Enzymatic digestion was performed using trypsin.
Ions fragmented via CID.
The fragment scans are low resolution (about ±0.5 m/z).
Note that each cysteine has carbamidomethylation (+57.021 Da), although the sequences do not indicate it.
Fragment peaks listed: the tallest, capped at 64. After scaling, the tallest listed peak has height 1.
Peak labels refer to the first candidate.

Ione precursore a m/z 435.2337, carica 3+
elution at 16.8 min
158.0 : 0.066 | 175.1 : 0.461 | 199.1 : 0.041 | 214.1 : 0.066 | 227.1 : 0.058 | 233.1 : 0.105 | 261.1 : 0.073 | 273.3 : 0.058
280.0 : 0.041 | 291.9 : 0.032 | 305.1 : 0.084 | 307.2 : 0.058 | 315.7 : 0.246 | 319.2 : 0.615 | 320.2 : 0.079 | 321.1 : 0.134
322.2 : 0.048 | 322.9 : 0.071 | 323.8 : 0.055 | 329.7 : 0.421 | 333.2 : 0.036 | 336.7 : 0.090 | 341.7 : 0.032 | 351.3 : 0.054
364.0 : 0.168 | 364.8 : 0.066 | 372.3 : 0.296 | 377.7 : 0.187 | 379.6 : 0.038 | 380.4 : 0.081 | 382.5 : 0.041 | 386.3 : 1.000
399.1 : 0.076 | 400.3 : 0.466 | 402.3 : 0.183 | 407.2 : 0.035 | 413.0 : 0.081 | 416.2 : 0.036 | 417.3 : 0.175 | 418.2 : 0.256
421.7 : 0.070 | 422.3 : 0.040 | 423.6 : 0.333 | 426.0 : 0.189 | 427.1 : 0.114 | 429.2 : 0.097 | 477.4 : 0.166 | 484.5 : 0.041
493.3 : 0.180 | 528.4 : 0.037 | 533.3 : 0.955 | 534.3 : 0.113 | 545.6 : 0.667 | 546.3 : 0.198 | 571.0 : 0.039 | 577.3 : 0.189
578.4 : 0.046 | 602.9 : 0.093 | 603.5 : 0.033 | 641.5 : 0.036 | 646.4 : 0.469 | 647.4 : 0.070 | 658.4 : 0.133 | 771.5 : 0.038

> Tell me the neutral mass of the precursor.
First m/z − 1.00728, then × 3: 1302.679 Da.

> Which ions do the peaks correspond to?
y1 at 175.1, b2 at 214.1, y3 at 319.2, b6 2+ at 329.7, b3-H2O at 333.2, b3 at 351.3, y7 2+ at 380.4, b7 2+ at 386.3, y11 3+ at 402.3, y4-H2O at 416.2, precursor-H2O 3+ at 429.2, y9 2+ at 477.4, b9 2+ at 493.3, y5 at 533.3, y5 13C at 534.3, y10 2+ at 545.6, y11 2+ at 602.9, y6 at 646.4, y6 13C at 647.4, b6 at 658.4, b7 at 771.5

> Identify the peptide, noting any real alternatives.
- VNHGHILVDGSR	very strong, 99%

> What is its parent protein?
Small ribosomal subunit protein uS4 (rpsD, P21466), residues 114 to 125.

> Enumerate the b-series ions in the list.
b2, b3, b6, b7 and b9.

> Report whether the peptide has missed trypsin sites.
The peptide contains none.

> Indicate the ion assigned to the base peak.
The ion at m/z 386.3 is b7 2+, corresponding to the first 7 residues (VNHGHIL), charge 2+.